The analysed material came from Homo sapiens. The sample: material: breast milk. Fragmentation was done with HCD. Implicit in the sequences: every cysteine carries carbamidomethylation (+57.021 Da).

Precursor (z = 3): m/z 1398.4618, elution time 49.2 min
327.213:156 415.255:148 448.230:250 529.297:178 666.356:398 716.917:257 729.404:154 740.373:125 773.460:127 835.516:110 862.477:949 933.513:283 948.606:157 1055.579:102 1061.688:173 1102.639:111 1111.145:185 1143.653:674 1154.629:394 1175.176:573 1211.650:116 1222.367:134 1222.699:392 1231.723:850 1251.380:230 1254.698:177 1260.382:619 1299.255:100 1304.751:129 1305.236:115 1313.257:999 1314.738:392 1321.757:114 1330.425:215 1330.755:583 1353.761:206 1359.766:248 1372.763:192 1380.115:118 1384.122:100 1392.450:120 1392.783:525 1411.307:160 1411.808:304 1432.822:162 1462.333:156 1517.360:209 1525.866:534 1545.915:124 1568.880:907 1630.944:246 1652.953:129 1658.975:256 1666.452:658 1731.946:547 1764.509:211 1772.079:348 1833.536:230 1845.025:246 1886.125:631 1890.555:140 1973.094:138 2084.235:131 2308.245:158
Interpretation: RAVPVQALLLNQELLLNPTHQIYPVTQPLAPVHNPISV, almost certain
Modifications: none
Elemental formula: C193H314N52O52
Mass error: +2.6 ppm
Intensity explained: 79%
Species: Homo sapiens
Order not shown by the fragments: R1-V3, P4-L8, N11-E13, P18-T19, P24-V25, T26-Q27, P28-L29, P31-V32, P35-V38
Fragment matches: 327.213: b3, 415.255: y4, 448.230: internal-PVHN, 529.297: y5, 666.356: y6, 716.917: b13++, 740.373: internal-PTHQIY, 773.460: b14++, 835.516: b8, 862.477: y8, 933.513: y9, 948.606: b9, 1055.579: y19++, 1061.688: b10, 1102.639: b20-NH3++, 1111.145: b20++, 1143.653: y11, 1154.629: y21++, 1175.176: b21++, 1211.650: y22++, 1222.699: b22-H2O++, 1231.723: b22++, 1254.698: y12-NH3, 1304.751: b23-NH3++, 1313.257: b23++, 1372.763: y13, 1392.450: precursor-H2O+++, 1392.783: precursor-NH3+++, 1411.307: b25++, 1411.808: b25++ isotope, 1432.822: b13, 1517.360: b27-NH3++, 1525.866: b27++, 1545.915: b14, 1568.880: y15, 1630.944: b29++, 1658.975: b15, 1666.452: b30++, 1731.946: y16, 1764.509: b32++, 1772.079: b16, 1845.025: y17, 1886.125: b17, 1973.094: y18, 2084.235: b19, 2308.245: y21